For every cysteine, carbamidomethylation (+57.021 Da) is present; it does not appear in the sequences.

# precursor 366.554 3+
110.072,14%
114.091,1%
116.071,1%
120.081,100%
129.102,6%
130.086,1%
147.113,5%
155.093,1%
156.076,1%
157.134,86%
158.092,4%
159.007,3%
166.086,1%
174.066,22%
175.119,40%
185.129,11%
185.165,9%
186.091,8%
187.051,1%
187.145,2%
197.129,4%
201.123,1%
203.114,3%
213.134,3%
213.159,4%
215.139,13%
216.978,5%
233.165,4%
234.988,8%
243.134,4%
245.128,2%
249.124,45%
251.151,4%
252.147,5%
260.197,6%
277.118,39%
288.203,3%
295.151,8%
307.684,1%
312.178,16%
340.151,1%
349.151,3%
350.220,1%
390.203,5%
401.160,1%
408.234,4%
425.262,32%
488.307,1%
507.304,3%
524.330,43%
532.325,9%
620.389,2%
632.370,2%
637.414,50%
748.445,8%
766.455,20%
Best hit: AIFEIVLHR
Confidence: very strong
PTMs: none
Chemical formula: C52H84N14O12
Monoisotopic mass: 1096.6393 Da
Backbone bonds with an ion: 7 of 8
Taxon: Spodoptera frugiperda
Fragment assignments: 110.072 = immonium H, 120.081 = immonium F, 157.134 = a2, 158.092 = y1-NH3, 175.119 = y1, 185.129 = b2, 185.165 = internal IV-CO, 213.134 = y3++, 213.159 = internal IV, 215.139 = internal EI-CO, 243.134 = internal EI, 249.124 = internal FE-CO, 251.151 = internal LH, 277.118 = internal FE, 295.151 = y2-NH3, 312.178 = y2, 350.220 = internal VLH, 390.203 = internal IFE, 408.234 = y3-NH3, 425.262 = y3, 507.304 = y4-NH3, 524.330 = y4, 620.389 = y5-NH3, 637.414 = y5, 748.445 = y6-H2O, 766.455 = y6

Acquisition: Organisms in this study: Spodoptera frugiperda and Trichoplusia ni. Sample conditions: strain: Sf21; material: cells; extract: tryptic peptides, high pH reversed-phase prefractionated; method: MaxQuant Andromeda peak list, HCD FTMS. Protease: trypsin. Peaks come from MaxQuant's processed lists, in which most multiply charged fragments are given as 1+.